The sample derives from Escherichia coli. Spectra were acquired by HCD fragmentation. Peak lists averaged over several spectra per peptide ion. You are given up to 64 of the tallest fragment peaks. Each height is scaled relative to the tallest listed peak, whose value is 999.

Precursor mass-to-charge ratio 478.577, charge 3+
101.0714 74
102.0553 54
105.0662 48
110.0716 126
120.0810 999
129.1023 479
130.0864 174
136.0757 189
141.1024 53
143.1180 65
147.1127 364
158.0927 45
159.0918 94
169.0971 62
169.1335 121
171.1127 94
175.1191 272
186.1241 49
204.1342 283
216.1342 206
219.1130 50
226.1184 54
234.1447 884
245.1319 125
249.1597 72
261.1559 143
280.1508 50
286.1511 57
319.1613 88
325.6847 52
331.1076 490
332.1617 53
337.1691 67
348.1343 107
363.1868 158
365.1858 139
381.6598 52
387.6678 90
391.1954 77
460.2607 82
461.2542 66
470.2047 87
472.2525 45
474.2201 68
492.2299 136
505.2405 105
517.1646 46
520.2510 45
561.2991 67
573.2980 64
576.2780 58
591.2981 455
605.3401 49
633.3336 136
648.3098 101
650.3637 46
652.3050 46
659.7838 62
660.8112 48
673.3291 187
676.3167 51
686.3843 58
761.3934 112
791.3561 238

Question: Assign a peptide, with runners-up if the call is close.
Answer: IYRAEQPAWDGK, probability 99%

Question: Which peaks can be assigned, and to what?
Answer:
129.10 → y1-H2O
147.11 → y1
204.13 → y2
136.08 → immonium Y
673.33 → y6
130.09 → y1-NH3
633.33 → b5
492.23 → y9-H2O 2+
761.39 → b6
505.24 → y4
159.09 → immonium W
319.16 → y3
470.20 → int. PAWD
101.07 → immonium Q
249.16 → a2
337.17 → y6 2+
576.28 → y5
102.06 → immonium E
605.34 → a5
186.12 → y2-H2O
652.31 → y11-NH3 2+
520.25 → int. YRAE

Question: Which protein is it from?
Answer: Transcriptional repressor PaaX (paaX, P76086), residues 98 to 109.

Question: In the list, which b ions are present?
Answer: b5 and b6.